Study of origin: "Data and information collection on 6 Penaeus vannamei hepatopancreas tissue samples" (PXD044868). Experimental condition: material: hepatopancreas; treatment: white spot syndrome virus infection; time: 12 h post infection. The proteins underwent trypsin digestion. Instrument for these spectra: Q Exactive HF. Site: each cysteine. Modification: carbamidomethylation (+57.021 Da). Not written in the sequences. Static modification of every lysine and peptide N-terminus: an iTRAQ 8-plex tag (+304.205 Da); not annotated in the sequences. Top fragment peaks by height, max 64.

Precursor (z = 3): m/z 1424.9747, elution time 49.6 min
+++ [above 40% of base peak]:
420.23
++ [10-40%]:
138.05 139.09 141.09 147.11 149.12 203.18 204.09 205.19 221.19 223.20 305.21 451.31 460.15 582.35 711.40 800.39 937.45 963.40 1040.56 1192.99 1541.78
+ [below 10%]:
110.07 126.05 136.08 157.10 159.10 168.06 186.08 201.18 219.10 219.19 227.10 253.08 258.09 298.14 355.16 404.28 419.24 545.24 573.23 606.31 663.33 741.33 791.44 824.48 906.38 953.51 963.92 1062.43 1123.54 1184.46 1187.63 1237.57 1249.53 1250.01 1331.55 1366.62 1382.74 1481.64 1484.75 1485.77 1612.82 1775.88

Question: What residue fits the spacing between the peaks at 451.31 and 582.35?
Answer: Here the gap is 131.04, a match for methionine (M) with its residue mass of 131.04.

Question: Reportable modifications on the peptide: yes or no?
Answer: Yes. Modification list: deamidation on N1 and deamidation on N9.

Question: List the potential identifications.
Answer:
1. N[Deamidated]WGHHWNEN[Deamidated]GASDNPCSDIYAGPEAFSEIEMK (confidence 99%)

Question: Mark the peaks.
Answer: y1 +K at 451.31, y2 +M at 582.35, y3 +E at 711.40, y4 +I at 824.48, y5 +E at 953.51, y6 +S at 1040.56, y7 +F at 1187.63, y10 +PEA at 1484.75, y11 +G at 1541.78, y12 +A at 1612.82, y13 +Y at 1775.88, b1 +N[Deamidated] at 420.23, b2 +W at 606.31, b3 +G at 663.33, b4 +H at 800.39, b5 +H at 937.45, b6 +W at 1123.54, b7 +N at 1237.57, b8 +E at 1366.62, b9 +N[Deamidated] at 1481.64, b9^2 at 741.33, b13^2 at 906.38, b14^2 +N at 963.40, b18^2 at 1192.99, b19^2 +I at 1249.53, b18-NH3^2 at 1184.46, PE internal at 227.10, PC internal at 258.09, PEA internal at 298.14, AGPE internal at 355.16, PCSD internal at 460.15, PCSDI internal at 573.23, immonium H at 110.07, immonium Y at 136.08

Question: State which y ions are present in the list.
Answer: y1, y2, y3, y4, y5, y6, y7, y10, y11, y12 and y13.

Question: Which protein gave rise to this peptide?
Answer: Carboxypeptidase B (Q20AS8), residues 131 to 162 (other genes whose proteins hold it: 1).

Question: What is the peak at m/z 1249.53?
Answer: The peak at m/z 1249.53 is b19^2: the first 19 residues (NWGHHWNENGASDNPCSDI), charge 2+.

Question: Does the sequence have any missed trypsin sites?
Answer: None were missed.